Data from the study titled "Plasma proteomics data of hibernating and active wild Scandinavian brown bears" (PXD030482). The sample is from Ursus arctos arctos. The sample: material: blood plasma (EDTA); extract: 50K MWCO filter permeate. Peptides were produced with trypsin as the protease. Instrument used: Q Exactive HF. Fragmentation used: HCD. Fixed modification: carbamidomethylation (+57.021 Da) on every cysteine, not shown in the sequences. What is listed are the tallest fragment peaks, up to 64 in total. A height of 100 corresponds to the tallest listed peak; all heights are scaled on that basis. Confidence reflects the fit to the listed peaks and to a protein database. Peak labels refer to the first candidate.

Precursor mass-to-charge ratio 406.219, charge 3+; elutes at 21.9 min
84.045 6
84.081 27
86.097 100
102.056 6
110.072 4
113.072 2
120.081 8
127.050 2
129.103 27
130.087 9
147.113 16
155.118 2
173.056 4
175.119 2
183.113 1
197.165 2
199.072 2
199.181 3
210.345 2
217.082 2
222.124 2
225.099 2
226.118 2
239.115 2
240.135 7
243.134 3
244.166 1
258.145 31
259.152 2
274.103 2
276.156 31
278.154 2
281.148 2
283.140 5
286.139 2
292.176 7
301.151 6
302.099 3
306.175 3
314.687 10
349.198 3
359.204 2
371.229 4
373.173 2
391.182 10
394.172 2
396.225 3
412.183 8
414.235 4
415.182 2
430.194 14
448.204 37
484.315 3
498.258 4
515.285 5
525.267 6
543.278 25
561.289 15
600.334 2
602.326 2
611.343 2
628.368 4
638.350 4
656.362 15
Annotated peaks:
y1 +K	147.113
y2 +E	276.156
y3 +N[Deamidated]	391.182
y4 +G	448.204
y5 +I	561.289
y5(2+)	281.148
b2 +GD	173.056
b3 +K	301.151
b4 +E	430.194
b5 +L	543.278
b6 +L	656.362
y1-18	129.103
y1-17	130.087
y2-18	258.145
y3-18	373.173
b3-18	283.140
b4-18	412.183
b5-18	525.267
b6-18	638.350
a5	515.285
a6	628.368
internal EL	243.134
internal IGN[Deamidated]	286.139
internal GN[Deamidated]E	302.099
internal KEL	371.229
internal IGN[Deamidated]E	415.182
internal KELL	484.315
immonium E-18	84.045
immonium K-17	84.081
immonium L/I	86.097
immonium E	102.056
Candidate: GDKELLIGN[Deamidated]EK - 0.99
Elemental formula: C52H89N13O20
Calculated monoisotopic mass: 1215.6347 Da
Matched intensity: 81%
Bonds covered: 9 of 10
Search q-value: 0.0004
Measured neutral mass: 1215.635 Da
Order taken from the database: G1-D2